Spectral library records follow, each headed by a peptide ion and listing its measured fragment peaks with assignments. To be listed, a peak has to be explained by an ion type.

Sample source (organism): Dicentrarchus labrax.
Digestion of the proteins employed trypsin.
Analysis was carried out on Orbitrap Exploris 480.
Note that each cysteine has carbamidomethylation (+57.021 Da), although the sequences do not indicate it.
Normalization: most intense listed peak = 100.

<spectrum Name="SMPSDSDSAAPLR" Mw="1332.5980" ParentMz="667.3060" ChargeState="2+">
<msms>
  <ion x="175.1188" i="45" ion="y1"/>
  <ion x="191.0847" i="38" ion="a2"/>
  <ion x="385.2554" i="23" ion="y3"/>
  <ion x="558.2705" i="100" ion="y11++"/>
  <ion x="614.3633" i="28" ion="y6"/>
  <ion x="816.4217" i="32" ion="y8"/>
  <ion x="931.4471" i="41" ion="y9"/>
  <ion x="1018.4795" i="66" ion="y10"/>
  <ion x="1115.5300" i="73" ion="y11"/>
</msms>
</spectrum>
Estimated confidence: confident

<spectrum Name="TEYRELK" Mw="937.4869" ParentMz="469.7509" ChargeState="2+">
<msms>
  <ion x="129.1022" i="95" ion="y1-H2O"/>
  <ion x="130.0863" i="51" ion="y1-NH3"/>
  <ion x="136.0758" i="10" ion="immonium Y"/>
  <ion x="147.1128" i="74" ion="y1"/>
  <ion x="203.1025" i="84" ion="a2"/>
  <ion x="213.0867" i="6" ion="b2-H2O"/>
  <ion x="231.0975" i="36" ion="b2"/>
  <ion x="260.1967" i="38" ion="y2"/>
  <ion x="340.1553" i="6" ion="b5++"/>
  <ion x="354.7052" i="27" ion="y5++"/>
  <ion x="419.2261" i="13" ion="y6++"/>
  <ion x="449.2135" i="8" ion="internal EYR"/>
  <ion x="460.7435" i="20" ion="prec-H2O++"/>
  <ion x="545.3422" i="10" ion="y4"/>
  <ion x="550.2656" i="17" ion="b4"/>
  <ion x="562.3002" i="6" ion="internal YREL"/>
  <ion x="651.3109" i="24" ion="a5"/>
  <ion x="679.3053" i="59" ion="b5"/>
  <ion x="690.3961" i="16" ion="y5-H2O"/>
  <ion x="691.3777" i="20" ion="y5-NH3"/>
  <ion x="708.4037" i="100" ion="y5"/>
  <ion x="764.3920" i="24" ion="a6"/>
  <ion x="792.3882" i="37" ion="b6"/>
  <ion x="819.4411" i="8" ion="y6-H2O"/>
  <ion x="837.4459" i="28" ion="y6"/>
</msms>
</spectrum>
Estimated confidence: confident

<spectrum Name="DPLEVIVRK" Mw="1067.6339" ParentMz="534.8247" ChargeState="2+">
<msms>
  <ion x="129.1022" i="29" ion="y1-H2O"/>
  <ion x="147.1128" i="11" ion="y1"/>
  <ion x="183.1494" i="20" ion="internal PL-CO"/>
  <ion x="185.0921" i="41" ion="a2"/>
  <ion x="211.1444" i="11" ion="internal PL"/>
  <ion x="213.0870" i="43" ion="b2"/>
  <ion x="215.1397" i="8" ion="internal LE-CO"/>
  <ion x="243.1340" i="9" ion="internal LE"/>
  <ion x="308.1608" i="8" ion="b3-H2O"/>
  <ion x="326.1709" i="27" ion="b3"/>
  <ion x="340.1875" i="9" ion="internal PLE"/>
  <ion x="402.2830" i="12" ion="y3"/>
  <ion x="428.7842" i="8" ion="y7++"/>
  <ion x="455.2139" i="27" ion="b4"/>
  <ion x="477.3110" i="42" ion="y8++"/>
  <ion x="515.3669" i="38" ion="y4"/>
  <ion x="554.2815" i="10" ion="b5"/>
  <ion x="614.4356" i="68" ion="y5"/>
  <ion x="725.4707" i="8" ion="y6-H2O"/>
  <ion x="743.4791" i="100" ion="y6"/>
  <ion x="856.5624" i="46" ion="y7"/>
</msms>
</spectrum>
Estimated confidence: confident

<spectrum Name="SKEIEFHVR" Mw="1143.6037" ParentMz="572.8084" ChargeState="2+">
<msms>
  <ion x="120.0807" i="14" ion="immonium F"/>
  <ion x="175.1190" i="23" ion="y1"/>
  <ion x="198.1234" i="8" ion="b2-H2O"/>
  <ion x="216.1341" i="38" ion="b2"/>
  <ion x="274.1871" i="7" ion="y2"/>
  <ion x="327.1665" i="14" ion="b3-H2O"/>
  <ion x="345.1765" i="24" ion="b3"/>
  <ion x="411.2462" i="9" ion="y3"/>
  <ion x="529.2936" i="10" ion="y8++"/>
  <ion x="558.3149" i="25" ion="y4"/>
  <ion x="687.3569" i="46" ion="y5"/>
  <ion x="800.4418" i="58" ion="y6"/>
  <ion x="911.4726" i="11" ion="y7-H2O"/>
  <ion x="929.4830" i="100" ion="y7"/>
</msms>
</spectrum>
Estimated confidence: confident